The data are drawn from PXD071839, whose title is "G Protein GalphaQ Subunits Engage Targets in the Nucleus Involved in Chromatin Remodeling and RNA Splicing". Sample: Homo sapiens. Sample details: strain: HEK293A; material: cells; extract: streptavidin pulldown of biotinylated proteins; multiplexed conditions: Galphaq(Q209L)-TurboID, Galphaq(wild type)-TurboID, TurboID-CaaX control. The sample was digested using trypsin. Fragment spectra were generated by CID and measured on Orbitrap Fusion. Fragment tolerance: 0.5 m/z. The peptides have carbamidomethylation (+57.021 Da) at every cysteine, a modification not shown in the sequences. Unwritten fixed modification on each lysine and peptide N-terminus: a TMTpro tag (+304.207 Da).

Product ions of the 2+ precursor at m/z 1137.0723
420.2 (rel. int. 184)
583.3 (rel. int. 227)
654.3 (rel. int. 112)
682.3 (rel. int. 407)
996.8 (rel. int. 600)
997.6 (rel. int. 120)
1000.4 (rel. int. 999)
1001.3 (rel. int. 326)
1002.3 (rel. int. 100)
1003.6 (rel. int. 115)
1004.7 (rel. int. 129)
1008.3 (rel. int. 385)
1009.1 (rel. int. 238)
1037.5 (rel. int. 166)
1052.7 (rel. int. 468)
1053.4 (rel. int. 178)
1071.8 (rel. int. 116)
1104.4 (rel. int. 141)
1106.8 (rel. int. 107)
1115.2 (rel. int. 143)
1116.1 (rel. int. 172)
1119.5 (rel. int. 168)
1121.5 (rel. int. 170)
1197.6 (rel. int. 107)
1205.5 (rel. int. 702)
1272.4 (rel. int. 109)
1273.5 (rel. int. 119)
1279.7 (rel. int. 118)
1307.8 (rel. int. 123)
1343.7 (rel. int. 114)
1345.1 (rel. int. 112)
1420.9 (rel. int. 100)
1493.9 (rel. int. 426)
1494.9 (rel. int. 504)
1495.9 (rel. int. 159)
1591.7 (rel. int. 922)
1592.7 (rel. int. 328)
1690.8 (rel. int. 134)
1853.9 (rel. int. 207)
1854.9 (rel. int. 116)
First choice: DYVPSQLEALQEEYER
Conf.: 99%
Mods: only the fixed ones
Monoisotopic mass: 2272.1184 Da
Error: +5.1 ppm
Bonds covered: 7 of 15
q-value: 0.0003
Organism: Homo sapiens
Annotated peaks:
ion	m/z
y13	1591.7
y12	1494.9
b3	682.3
y13 isotope	1592.7
b2	583.3
y15	1853.9
b1	420.2
y8	1037.5
y12 isotope	1495.9
y14	1690.8
b9	1307.8
y10	1279.7
y15 isotope	1854.9
a3	654.3